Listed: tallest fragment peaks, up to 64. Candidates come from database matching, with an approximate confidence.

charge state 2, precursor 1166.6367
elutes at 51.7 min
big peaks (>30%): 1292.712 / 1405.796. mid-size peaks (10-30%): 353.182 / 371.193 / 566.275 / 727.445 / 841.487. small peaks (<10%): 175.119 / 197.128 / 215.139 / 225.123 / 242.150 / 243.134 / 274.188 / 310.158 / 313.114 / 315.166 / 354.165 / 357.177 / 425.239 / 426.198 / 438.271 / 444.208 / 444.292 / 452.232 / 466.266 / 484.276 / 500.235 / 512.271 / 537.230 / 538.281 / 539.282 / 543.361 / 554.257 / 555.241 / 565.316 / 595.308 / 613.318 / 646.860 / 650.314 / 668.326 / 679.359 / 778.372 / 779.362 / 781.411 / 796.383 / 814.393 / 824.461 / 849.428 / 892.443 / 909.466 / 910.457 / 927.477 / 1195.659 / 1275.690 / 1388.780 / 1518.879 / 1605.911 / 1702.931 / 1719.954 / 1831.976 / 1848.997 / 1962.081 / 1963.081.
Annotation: {"175.12": "y1 +R", "274.19": "y2 +V", "444.29": "y4 +GL", "543.36": "y5 +V", "727.45": "y7 +PS", "841.49": "y8 +N", "1195.66": "y9 +K[Biotin]", "1292.71": "y10 +P", "646.86": "y10++", "1405.80": "y11 +L", "1518.88": "y12 +I", "1605.91": "y13 +S", "1719.95": "y14 +N", "1849.00": "y15 +E", "1962.08": "y16 +L", "243.13": "b2 +EI", "371.19": "b3 +Q", "484.28": "b4 +L", "613.32": "b5 +E", "814.39": "b7 +NS", "927.48": "b8 +I", "824.46": "y8-NH3", "1275.69": "y10-NH3", "1388.78": "y11-NH3", "1702.93": "y14-NH3", "1831.98": "y15-NH3", "225.12": "b2-H2O", "353.18": "b3-H2O", "354.17": "b3-NH3", "466.27": "b4-H2O", "595.31": "b5-H2O", "796.38": "b7-H2O", "909.47": "b8-H2O", "910.46": "b8-NH3", "215.14": "a2", "242.15": "IQ internal", "315.17": "NSI internal", "357.18": "LEN internal", "444.21": "LENS internal", "452.23": "PK[Biotin] internal", "565.32": "LPK[Biotin] internal", "566.28": "PK[Biotin]N internal", "679.36": "LPK[Biotin]N internal", "849.43": "PK[Biotin]NPSV internal", "1963.08": "y16 M+1"}
Possible peptides: {"EIQLENSILPK[Biotin]NPSVGLVR": 0.90}
Calculated monoisotopic mass: 2331.2621 Da
Intensity explained: 91%
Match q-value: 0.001
Protein: Transport and Golgi organization protein 11 (Tango11, Q961C9)
Protein positions: 92-110
Species: Drosophila melanogaster
Residues whose order the peaks leave open: E1-I2, P13-S14, G16-L17

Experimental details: The sample material stems from Drosophila melanogaster. Sample details: material: ovary; genotype: transgenic Zucchini-TurboID; treatment: bait: Zucchini-TurboID; extract: streptavidin-enriched biotinylated peptides. The digest was prepared with trypsin. Acquisition: HCD on Orbitrap Eclipse.